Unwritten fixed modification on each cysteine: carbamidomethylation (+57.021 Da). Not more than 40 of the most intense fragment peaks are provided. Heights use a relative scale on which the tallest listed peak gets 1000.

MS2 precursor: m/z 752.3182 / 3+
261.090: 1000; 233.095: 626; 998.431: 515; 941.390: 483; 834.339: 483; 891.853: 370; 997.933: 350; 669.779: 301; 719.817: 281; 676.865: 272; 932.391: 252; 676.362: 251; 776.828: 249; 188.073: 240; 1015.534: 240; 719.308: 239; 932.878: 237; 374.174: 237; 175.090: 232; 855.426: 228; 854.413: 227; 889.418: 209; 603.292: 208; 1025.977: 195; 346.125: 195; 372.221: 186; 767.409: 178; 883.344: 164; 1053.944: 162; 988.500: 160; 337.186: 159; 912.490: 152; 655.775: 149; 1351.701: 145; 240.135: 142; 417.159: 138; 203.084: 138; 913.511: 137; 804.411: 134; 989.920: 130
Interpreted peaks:
* 669.779 = y11++
* 719.308 = y12++
* 776.828 = y13++
* 834.339 = y14++
* 891.853 = y15++
* 941.390 = y16++
* 997.933 = y17++
* 261.090 = b2+
* 374.174 = b3+
* 883.344 = y15-NH3++
* 932.391 = y16-H2O++
* 932.878 = y16-NH3++
* 1053.944 = y18-NH3++
* 719.817 = b13-H2O++
* 233.095 = a2+
* 998.431 = y17++ M+1
Leading candidate: MEIVDDDVPSFHAHGYQEK plus a calcium ion in place of two protons (+37.947 Da), site not determined
Confidence: tentative, 40%
Close rivals: none of these - tentative, 60%
Precursor neutral mass: 2253.933 Da

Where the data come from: Taxonomy: Mus musculus. Retinal proteomes of inherited retinal degeneration mouse models were compared with age- and sex-matched wild-type mice to find shared disease pathways and possible drug targets in retinitis pigmentosa. This set holds the rd10 cohort reared in darkness to postnatal day 28, then moved to cyclic light and sampled at postnatal day 38, with 6 rd10 and 6 wild-type retinas analysed by data-dependent acquisition. Recorded for this sample: material: retina; genotype: Pde6b rd10 homozygous; health: retinitis pigmentosa model; time: postnatal day 38; setting: dark rearing to postnatal day 28, then cyclic light rearing for 9 days; sex: female. Digest: trypsin. Precursors were fragmented using HCD; instrument: Q Exactive.